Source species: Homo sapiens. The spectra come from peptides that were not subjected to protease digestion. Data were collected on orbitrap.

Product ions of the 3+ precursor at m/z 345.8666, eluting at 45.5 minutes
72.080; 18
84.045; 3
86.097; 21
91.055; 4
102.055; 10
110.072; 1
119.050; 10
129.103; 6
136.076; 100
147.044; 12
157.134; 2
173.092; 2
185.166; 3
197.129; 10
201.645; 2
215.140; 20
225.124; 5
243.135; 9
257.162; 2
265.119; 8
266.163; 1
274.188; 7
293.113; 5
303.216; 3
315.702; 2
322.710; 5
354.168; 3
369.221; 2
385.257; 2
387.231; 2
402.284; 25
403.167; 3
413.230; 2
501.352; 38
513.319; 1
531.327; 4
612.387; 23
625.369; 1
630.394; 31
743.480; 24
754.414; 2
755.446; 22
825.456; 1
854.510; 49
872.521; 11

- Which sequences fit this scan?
  YELEVKRV
Probability correct: 99%
Could also be: none

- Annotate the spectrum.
  immonium Y (136.076) | y7-H2O (854.510) | y4 (501.352) | y5 (630.394) | y3 (402.284) | y6 (743.480) | y5-H2O (612.387) | immonium L/I (86.097) | int EL-CO (215.140) | immonium V (72.080) | y7 (872.521) | immonium E (102.055) | int EL (243.135) | a2 (265.119) | y2 (274.188) | b2 (293.113) | int EL-H2O (225.124) | immonium E-H2O (84.045) | y2-NH3 (257.162) | y3^2 (201.645) | y3-NH3 (385.257) | y5^2 (315.702) | int EVKR (513.319)

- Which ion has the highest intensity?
  The peak at m/z 136.076 is immonium Y: the immonium ion of tyrosine.